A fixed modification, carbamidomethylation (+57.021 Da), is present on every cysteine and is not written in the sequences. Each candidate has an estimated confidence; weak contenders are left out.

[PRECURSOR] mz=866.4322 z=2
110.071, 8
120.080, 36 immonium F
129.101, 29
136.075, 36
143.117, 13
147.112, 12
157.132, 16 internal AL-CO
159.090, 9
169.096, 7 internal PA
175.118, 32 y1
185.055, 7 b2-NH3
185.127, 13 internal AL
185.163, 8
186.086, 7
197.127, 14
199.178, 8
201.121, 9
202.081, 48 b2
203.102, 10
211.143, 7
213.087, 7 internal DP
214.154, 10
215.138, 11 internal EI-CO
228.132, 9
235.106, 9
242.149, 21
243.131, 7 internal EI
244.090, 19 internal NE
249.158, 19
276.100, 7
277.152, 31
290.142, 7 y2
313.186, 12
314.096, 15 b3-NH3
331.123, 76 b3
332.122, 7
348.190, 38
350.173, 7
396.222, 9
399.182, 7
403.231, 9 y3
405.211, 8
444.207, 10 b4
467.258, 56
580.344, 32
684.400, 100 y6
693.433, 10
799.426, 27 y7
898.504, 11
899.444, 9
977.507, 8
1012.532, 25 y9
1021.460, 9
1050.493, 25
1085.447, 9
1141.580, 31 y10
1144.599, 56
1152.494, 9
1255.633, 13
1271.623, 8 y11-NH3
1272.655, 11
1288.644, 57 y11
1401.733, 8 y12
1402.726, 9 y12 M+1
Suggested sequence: SNEIFENVDPALIDR
Estimated confidence: very strong
Runners-up: n/a
Mass error: +1.3 ppm; Bond coverage: 10 of 14; Observed mass: 1730.850 Da; Residues the ladder does not order: S1-N2, N7-V8, P10-L12

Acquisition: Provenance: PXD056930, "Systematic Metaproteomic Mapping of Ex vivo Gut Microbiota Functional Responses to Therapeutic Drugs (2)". The sample: organism: human gut metagenome; material: feces (ex vivo cultured gut microbiota). For digestion, trypsin was used. Precursors were fragmented using HCD; instrument: Orbitrap Exploris 480.